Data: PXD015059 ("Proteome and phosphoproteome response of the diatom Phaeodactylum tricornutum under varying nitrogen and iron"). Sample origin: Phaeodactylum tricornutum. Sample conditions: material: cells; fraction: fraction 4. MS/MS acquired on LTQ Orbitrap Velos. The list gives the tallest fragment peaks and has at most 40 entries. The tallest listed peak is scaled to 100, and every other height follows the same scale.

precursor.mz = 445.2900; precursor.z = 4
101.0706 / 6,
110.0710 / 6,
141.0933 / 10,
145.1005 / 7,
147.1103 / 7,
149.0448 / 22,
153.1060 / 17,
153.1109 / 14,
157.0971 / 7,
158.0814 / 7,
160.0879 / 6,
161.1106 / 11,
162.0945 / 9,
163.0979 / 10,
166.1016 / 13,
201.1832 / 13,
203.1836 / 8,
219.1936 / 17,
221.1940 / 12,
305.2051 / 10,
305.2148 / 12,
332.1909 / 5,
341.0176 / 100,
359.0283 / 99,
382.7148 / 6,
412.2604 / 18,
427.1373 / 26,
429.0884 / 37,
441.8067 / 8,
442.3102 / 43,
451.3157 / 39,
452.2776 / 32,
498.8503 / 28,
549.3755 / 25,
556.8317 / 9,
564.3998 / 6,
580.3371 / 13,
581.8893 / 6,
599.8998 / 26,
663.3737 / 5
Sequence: (itraq8)-FQTTLK(itraq8)K(itraq8)
Confidence: very high
Calculated mass: 1777.1230 Da; Cleavages seen: 6 of 6; Observed mass: 1777.131 Da
Matched peaks: {"101.0706": "immonium Q", "305.2148": "intact tag", "442.3102": "y2 2+", "451.3157": "y1", "452.2776": "b1", "498.8503": "y3 2+", "549.3755": "y4 2+", "580.3371": "b2", "599.8998": "y5 2+", "663.3737": "b3-H2O"}